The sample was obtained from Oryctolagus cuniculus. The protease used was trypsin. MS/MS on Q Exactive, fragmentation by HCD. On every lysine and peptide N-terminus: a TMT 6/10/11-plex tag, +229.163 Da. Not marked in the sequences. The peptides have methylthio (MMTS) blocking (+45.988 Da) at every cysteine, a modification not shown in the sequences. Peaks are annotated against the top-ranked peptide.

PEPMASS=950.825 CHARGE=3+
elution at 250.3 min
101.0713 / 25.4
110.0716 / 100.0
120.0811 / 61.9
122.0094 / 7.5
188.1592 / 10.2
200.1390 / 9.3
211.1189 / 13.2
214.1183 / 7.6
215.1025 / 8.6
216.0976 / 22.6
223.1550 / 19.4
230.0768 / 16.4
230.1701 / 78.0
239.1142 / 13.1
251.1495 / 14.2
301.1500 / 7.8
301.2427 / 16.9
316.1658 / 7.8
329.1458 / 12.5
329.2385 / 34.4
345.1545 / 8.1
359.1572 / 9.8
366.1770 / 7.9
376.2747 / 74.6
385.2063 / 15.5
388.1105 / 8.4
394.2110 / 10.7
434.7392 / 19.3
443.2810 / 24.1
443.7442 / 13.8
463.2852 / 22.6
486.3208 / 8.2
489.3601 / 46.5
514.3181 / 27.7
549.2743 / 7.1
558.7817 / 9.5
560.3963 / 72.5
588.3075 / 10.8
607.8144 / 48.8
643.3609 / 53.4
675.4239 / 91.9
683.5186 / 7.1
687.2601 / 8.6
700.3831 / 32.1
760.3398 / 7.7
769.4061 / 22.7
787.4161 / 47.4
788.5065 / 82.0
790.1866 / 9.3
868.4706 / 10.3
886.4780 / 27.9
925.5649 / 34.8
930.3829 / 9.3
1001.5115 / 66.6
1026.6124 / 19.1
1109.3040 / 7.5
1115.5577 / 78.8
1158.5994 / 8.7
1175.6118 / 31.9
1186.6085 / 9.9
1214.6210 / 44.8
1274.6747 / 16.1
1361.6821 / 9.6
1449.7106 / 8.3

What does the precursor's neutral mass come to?
Multiplying (m/z − 1.00728) by 3 gives a neutral mass of 2849.453 Da.

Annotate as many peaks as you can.
- 376.27: y1 +K
- 489.36: y2 +L
- 560.40: y3 +A
- 675.42: y4 +D
- 788.51: y5 +L
- 925.56: y6 +H
- 463.29: y6^2
- 1026.61: y7 +T
- 1175.61: y8 +C
- 588.31: y8^2
- 1274.67: y9 +V
- 329.24: b1 +V
- 443.28: b2 +N
- 514.32: b3 +A
- 643.36: b4 +E
- 700.38: b5 +G
- 787.42: b6 +S
- 886.48: b7 +V
- 1001.51: b8 +D
- 1115.56: b9 +N
- 1214.62: b10 +V
- 1361.68: b11 +F
- 769.41: b6-H2O
- 301.24: a1
- 486.32: a3
- 211.12: TH-CO internal
- 214.12: NV internal
- 215.10: VD internal
- 216.10: SQ internal
- 223.16: HL-CO internal
- 230.08: DN internal
- 239.11: TH internal
- 251.15: HL internal
- 329.15: VDN internal
- 359.16: GSVD internal
- 366.18: HLD internal
- 388.11: CTH internal
- 101.07: Q immonium
- 110.07: H immonium
- 120.08: F immonium
- 230.17: whole tag

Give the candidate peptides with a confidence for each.
VNAEGSVDNVFSQVCTHLDALK (confidence 0.99)

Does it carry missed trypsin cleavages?
It has none.

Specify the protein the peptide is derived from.
Adenylate kinase isoenzyme 1 (AK1, P00569), residues 173 to 194.

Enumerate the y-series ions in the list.
y1, y2, y3, y4, y5, y6, y7, y8 and y9.